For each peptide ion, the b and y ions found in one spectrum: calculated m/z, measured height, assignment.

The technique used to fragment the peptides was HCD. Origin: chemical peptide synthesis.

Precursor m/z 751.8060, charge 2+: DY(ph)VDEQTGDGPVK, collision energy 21
[
147.113 [21.0] (y1)
343.234 [9.0] (y3)
359.064 [87.0] (b2)
400.255 [26.0] (y4)
458.132 [65.0] (b3)
515.282 [9.0] (y5)
572.304 [36.0] (y6)
573.159 [33.0] (b4)
673.352 [65.0] (y7)
702.202 [33.0] (b5)
801.410 [49.0] (y8)
830.260 [31.0] (b6)
930.453 [31.0] (y9)
931.308 [16.0] (b7)
1045.480 [100.0] (y10)
1103.356 [14.0] (b9)
1144.548 [60.0] (y11)
1160.378 [5.0] (b10)
1356.499 [21.0] (b12)
]

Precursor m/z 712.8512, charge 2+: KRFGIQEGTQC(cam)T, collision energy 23
[
280.096 [37.5] (y2)
573.307 [37.5] (b10 2+)
653.322 [100.0] (b11 2+)
730.436 [12.5] (b6)
859.478 [25.0] (b7)
1145.606 [37.5] (b10)
]

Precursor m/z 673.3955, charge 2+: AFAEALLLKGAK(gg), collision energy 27
[
219.113 [47.0] (b2)
261.156 [45.0] (y1)
290.150 [35.0] (b3)
332.193 [9.0] (y2)
389.214 [36.0] (y3)
419.193 [30.0] (b4)
464.303 [3.0] (y8 2+)
490.230 [32.0] (b5)
517.309 [59.0] (y4)
528.824 [4.0] (y9 2+)
564.343 [20.0] (y10 2+)
603.314 [43.0] (b6)
630.393 [89.0] (y5)
637.877 [4.0] (y11 2+)
716.398 [34.0] (b7)
743.477 [100.0] (y6)
829.482 [16.0] (b8)
856.561 [80.0] (y7)
927.599 [67.0] (y8)
957.577 [2.0] (b9)
1014.598 [6.0] (b10)
1056.641 [35.0] (y9)
1085.635 [26.0] (b11)
1127.678 [39.0] (y10)
]

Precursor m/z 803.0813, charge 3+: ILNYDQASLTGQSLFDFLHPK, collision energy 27
[
147.113 [9.1] (y1)
227.175 [75.0] (b2)
244.166 [52.3] (y2)
341.218 [40.9] (b3)
381.224 [25.0] (y3)
452.240 [9.1] (y7 2+)
494.309 [6.8] (y4)
504.282 [9.1] (b4)
552.298 [9.1] (y9 2+)
619.309 [9.1] (b5)
641.377 [20.5] (y5)
644.838 [6.8] (y11 2+)
695.362 [11.4] (y12 2+)
747.367 [11.4] (b6)
751.904 [9.1] (y13 2+)
756.404 [25.0] (y6)
795.420 [20.5] (y14 2+)
818.404 [9.1] (b7)
830.938 [25.0] (y15 2+)
894.968 [25.0] (y16 2+)
903.472 [54.5] (y7)
952.481 [61.4] (y17 2+)
1016.556 [20.5] (y8)
1018.520 [11.4] (b9)
1034.013 [47.7] (y18 2+)
1082.539 [25.0] (b19 2+)
1091.034 [100.0] (y19 2+)
1103.588 [36.4] (y9)
1119.568 [4.5] (b10)
1147.576 [18.2] (y20 2+)
1231.647 [6.8] (y10)
1288.668 [27.3] (y11)
1389.716 [22.7] (y12)
1502.800 [6.8] (y13)
1589.832 [9.1] (y14)
]

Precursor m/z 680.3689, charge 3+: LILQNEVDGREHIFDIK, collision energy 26
[
147.113 [4.0] (y1)
227.175 [30.0] (b2)
260.197 [26.0] (y2)
340.259 [4.0] (b3)
375.224 [1.0] (y3)
468.318 [1.0] (b4)
522.292 [2.0] (y4)
557.804 [8.0] (y9 2+)
615.317 [2.0] (y10 2+)
635.376 [1.0] (y5)
664.852 [4.0] (y11 2+)
702.865 [2.0] (b12 2+)
729.373 [4.0] (y12 2+)
759.407 [2.0] (b13 2+)
786.394 [29.0] (y13 2+)
850.424 [28.0] (y14 2+)
890.455 [22.0] (b15 2+)
906.966 [100.0] (y15 2+)
946.997 [1.0] (b16 2+)
963.508 [7.0] (y16 2+)
1114.600 [2.0] (y9)
]

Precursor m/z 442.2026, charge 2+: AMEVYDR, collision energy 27
[
175.119 [14.0] (y1)
203.085 [26.0] (b2)
290.146 [6.0] (y2)
332.127 [10.0] (b3)
406.684 [4.0] (y6 2+)
453.209 [29.0] (y3)
552.278 [40.0] (y4)
681.320 [100.0] (y5)
812.361 [6.0] (y6)
]

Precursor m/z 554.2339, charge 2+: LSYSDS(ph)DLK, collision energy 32
[
147.113 [82.0] (y1)
201.123 [100.0] (b2)
260.197 [71.0] (y2)
375.224 [21.0] (y3)
454.176 [11.0] (y7 2+)
542.222 [10.0] (y4)
657.249 [8.0] (y5)
744.281 [91.0] (y6)
907.344 [79.0] (y7)
994.377 [90.0] (y8)
]

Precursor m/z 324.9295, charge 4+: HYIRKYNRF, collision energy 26
[
166.086 [15.6] (y1)
285.661 [25.0] (b4 2+)
287.829 [3.1] (b6 3+)
300.150 [5.2] (y4 2+)
301.130 [18.8] (b2)
322.187 [67.7] (y2)
332.863 [13.5] (y7 3+)
349.708 [31.2] (b5 2+)
364.198 [8.3] (y5 2+)
377.877 [19.8] (b8 3+)
387.217 [100.0] (y8 3+)
414.214 [4.2] (b3)
431.240 [21.9] (b6 2+)
436.230 [57.3] (y3)
442.248 [20.8] (y6 2+)
488.262 [12.5] (b7 2+)
498.791 [38.5] (y7 2+)
580.322 [2.1] (y8 2+)
599.294 [15.6] (y4)
727.389 [2.1] (y5)
]

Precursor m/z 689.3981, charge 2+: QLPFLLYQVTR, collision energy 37
[
175.119 [11.0] (y1)
242.150 [9.0] (b2)
276.167 [5.0] (y2)
339.203 [2.0] (b3)
375.235 [6.0] (y3)
486.271 [4.0] (b4)
503.294 [11.0] (y4)
568.827 [1.0] (y9 2+)
666.357 [42.0] (y5)
779.441 [45.0] (y6)
875.503 [2.0] (b7)
892.525 [42.0] (y7)
1039.594 [25.0] (y8)
1136.646 [100.0] (y9)
]

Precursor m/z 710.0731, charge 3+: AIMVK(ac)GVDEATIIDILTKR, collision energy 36
[
175.119 [24.0] (y1)
185.128 [79.0] (b2)
303.214 [7.0] (y2)
316.169 [36.0] (b3)
373.232 [2.0] (y6 2+)
404.262 [24.0] (y3)
415.237 [6.0] (b4)
429.774 [3.0] (y7 2+)
486.316 [3.0] (y8 2+)
517.346 [36.0] (y4)
536.840 [3.0] (y9 2+)
572.358 [6.0] (y10 2+)
585.343 [2.0] (b5)
630.430 [60.0] (y5)
694.393 [8.0] (y12 2+)
743.927 [3.0] (y13 2+)
745.457 [76.0] (y6)
772.438 [20.0] (y14 2+)
857.491 [23.0] (y15 2+)
858.541 [100.0] (y7)
971.625 [46.0] (y8)
985.502 [2.0] (b9)
1072.672 [60.0] (y9)
1143.710 [39.0] (y10)
1272.752 [18.0] (y11)
1387.779 [38.0] (y12)
1486.848 [5.0] (y13)
1543.869 [23.0] (y14)
]

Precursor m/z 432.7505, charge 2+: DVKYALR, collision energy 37
[
175.119 [25.0] (y1)
215.103 [2.0] (b2)
288.203 [4.0] (y2)
325.703 [8.0] (y5 2+)
359.240 [25.0] (y3)
506.261 [2.0] (b4)
522.303 [100.0] (y4)
650.398 [43.0] (y5)
]

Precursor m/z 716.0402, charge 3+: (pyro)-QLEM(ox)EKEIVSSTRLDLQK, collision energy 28
[
147.113 [74.0] (y1)
225.123 [9.0] (b2)
275.171 [10.0] (y2)
354.166 [13.0] (b3)
388.255 [51.0] (y3)
480.777 [4.0] (y8 2+)
500.736 [4.0] (b8 2+)
501.201 [22.0] (b4)
503.282 [6.0] (y4)
524.293 [17.0] (y9 2+)
573.828 [11.0] (y10 2+)
630.244 [9.0] (b5)
630.370 [18.0] (y11 2+)
694.891 [25.0] (y12 2+)
758.938 [26.0] (y13 2+)
765.877 [6.0] (b13 2+)
823.460 [18.0] (y14 2+)
879.933 [100.0] (b15 2+)
887.382 [28.0] (b7)
896.977 [6.0] (y15 2+)
936.475 [37.0] (b16 2+)
960.547 [4.0] (y8)
1000.504 [69.0] (b17 2+)
1047.579 [13.0] (y9)
1099.534 [9.0] (b9)
1146.648 [6.0] (y10)
]

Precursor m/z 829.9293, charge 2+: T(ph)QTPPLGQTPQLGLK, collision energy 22
[
147.113 [1.0] (y1)
310.080 [2.0] (b2)
317.218 [2.0] (y3)
411.128 [6.0] (b3)
624.869 [100.0] (y12 2+)
655.414 [4.0] (y6)
675.393 [9.0] (y13 2+)
756.461 [3.0] (y7)
884.520 [3.0] (y8)
941.541 [7.0] (y9)
1004.445 [1.0] (b9)
1151.678 [2.0] (y11)
1248.731 [13.0] (y12)
1349.779 [1.0] (y13)
]

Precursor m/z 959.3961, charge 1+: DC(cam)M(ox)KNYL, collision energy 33
[
276.065 [100.0] (b2)
295.165 [4.0] (y2)
409.208 [4.0] (y3)
423.100 [60.0] (b3)
537.303 [44.0] (y4)
551.195 [22.0] (b4)
665.238 [56.0] (b5)
684.339 [8.0] (y5)
828.302 [36.0] (b6)
844.369 [6.0] (y6)
]